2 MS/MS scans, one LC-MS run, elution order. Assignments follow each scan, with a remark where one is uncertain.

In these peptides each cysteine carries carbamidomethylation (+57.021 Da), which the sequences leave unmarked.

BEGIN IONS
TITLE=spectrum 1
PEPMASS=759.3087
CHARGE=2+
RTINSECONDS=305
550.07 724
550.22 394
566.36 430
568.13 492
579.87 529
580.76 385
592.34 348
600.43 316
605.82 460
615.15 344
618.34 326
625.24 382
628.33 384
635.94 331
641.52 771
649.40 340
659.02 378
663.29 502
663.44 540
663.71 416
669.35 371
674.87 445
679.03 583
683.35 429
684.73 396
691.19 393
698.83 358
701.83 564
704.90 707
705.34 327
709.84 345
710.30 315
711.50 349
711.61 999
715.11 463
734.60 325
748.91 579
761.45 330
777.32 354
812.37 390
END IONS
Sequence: unassigned

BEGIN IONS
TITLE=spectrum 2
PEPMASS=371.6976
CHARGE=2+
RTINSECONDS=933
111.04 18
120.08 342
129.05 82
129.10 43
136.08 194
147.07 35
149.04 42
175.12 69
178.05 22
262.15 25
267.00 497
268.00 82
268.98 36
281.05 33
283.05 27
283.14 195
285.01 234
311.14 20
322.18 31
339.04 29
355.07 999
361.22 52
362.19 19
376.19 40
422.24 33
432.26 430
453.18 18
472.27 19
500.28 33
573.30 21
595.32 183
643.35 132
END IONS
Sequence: none found

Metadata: Experimental condition: material: biological traces on historical clothing; extract: SDS-PAGE single band, trypsin digest. Enzymatic digestion was performed using trypsin. These spectra were measured on Orbitrap Astral.